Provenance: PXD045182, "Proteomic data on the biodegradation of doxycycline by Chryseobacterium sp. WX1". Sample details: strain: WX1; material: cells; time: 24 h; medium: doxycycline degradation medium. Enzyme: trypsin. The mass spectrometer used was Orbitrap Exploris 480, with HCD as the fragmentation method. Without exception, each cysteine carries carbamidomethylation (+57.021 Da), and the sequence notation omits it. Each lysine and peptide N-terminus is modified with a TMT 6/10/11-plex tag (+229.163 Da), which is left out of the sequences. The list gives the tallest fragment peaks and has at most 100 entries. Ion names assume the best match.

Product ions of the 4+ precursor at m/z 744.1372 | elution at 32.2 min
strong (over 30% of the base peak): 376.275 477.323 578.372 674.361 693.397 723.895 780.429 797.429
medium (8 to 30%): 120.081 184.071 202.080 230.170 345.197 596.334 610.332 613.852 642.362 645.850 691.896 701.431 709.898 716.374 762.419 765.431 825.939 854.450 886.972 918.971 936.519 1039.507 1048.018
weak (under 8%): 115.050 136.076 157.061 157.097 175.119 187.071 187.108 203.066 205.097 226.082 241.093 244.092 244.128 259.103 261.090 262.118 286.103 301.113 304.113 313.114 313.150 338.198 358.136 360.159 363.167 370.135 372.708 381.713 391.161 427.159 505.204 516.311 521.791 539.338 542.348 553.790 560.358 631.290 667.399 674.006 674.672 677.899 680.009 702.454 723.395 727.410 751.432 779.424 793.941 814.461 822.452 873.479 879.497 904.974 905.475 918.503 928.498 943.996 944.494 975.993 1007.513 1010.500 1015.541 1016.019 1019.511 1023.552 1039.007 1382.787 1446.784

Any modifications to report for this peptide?
Yes, this peptide has oxidation on M4.

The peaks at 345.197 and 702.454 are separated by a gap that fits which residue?
The gap is 357.257, which matches lysine (K) with a TMT 6/10/11-plex tag, residue mass 357.258.

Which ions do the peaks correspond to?
y1 +K 376.275; y2 +T 477.323; y3 +T 578.372; y4 +D 693.397; y5 +S 780.429; y6 +V 879.497; y7 +G 936.519; y8 +S 1023.552; b1 +D 345.197; b2 +K 702.454; b5(2+) +PM[+15.9949]C 553.790; b6(2+) +I 610.332; b7(2+) +A 645.850; b8(2+) +G 674.361; b9 +V 1446.784; b9(2+) 723.895; b10(2+) +F 797.429; b11(2+) +G 825.939; b12(2+) +G 854.450; b13(2+) +E 918.971; b14(2+) +N 975.993; b15(2+) +S 1019.511; b16(2+) +G 1048.018; y3-H2O 560.358; y4-H2O(2+) 338.198; y5-H2O 762.419; y5-H2O(2+) 381.713; y7-H2O 918.503; b9-CH4SO 1382.787; b15-H2O(2+) 1010.500; b16-H2O(2+) 1039.007; b16-NH3(2+) 1039.507; internal GG 115.050; internal GV 157.097; internal NS-H2O 184.071; internal GE 187.071; internal VS 187.108; internal NS 202.080; internal SD 203.066; internal FG 205.097; internal EN-H2O 226.082; internal NSG-H2O 241.093; internal EN 244.092; internal SGV 244.128; internal NSG 259.103; internal FGG 262.118; internal SDT-H2O 286.103; internal GEN 301.113; internal SDT 304.113; internal GGEN 358.136; internal FGGE 391.161; F immonium 120.081; tag ion 230.170

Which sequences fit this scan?
DKPM[+15.9949]CIAGVFGGENSGVSDTTK
How sure: very high, 99%
Other contenders: none

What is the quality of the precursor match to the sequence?
Expected m/z 744.1371; deviation +0.2 ppm.

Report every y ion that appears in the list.
y1, y2, y3, y4, y5, y6, y7 and y8.

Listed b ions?
b1, b2, b5, b6, b7, b8, b9, b10, b11, b12, b13, b14, b15 and b16.